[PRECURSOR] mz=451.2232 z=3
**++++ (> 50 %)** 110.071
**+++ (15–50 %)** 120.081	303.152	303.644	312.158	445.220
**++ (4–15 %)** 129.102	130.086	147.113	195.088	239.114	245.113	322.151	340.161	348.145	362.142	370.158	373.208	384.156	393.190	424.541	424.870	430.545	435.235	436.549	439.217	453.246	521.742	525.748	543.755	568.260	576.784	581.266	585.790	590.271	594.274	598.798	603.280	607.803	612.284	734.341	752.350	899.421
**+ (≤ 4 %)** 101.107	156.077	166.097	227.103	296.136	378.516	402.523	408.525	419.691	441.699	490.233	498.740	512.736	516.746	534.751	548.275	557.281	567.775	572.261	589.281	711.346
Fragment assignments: 147.11 is y1 +K | 373.21 is y3 +PE | 752.35 is y6 +E[+37.9469]VL | 899.42 is y7 +F | 557.28 is y9^2+ +TI | 607.80 is y10^2+ +T | 239.11 is b2 +HT | 340.16 is b3 +T | 453.25 is b4 +I | 384.16 is b6^2+ +FE[+37.9469] | 490.23 is b8^2+ +VL | 603.28 is b10^2+ +PE | 129.10 is y1-H2O | 130.09 is y1-NH3 | 734.34 is y6-H2O | 441.70 is y7-NH3^2+ | 548.28 is y9-H2O^2+ | 598.80 is y10-H2O^2+ | 322.15 is b3-H2O | 435.24 is b4-H2O | 594.27 is b10-H2O^2+ | 445.22 is prec-H2O^3+ | 227.10 is internal PE | 101.11 is imm K | 110.07 is imm H | 120.08 is imm F
Peptide matches:
  HTTIFEVLPEK + a calcium ion in place of two protons (+37.947 Da) (site open), probable
Precursor neutral mass: 1350.648 Da

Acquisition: The analysed material came from Mus musculus. The sample: material: blood plasma. The enzyme used for digestion was trypsin. MS/MS fragmentation: HCD.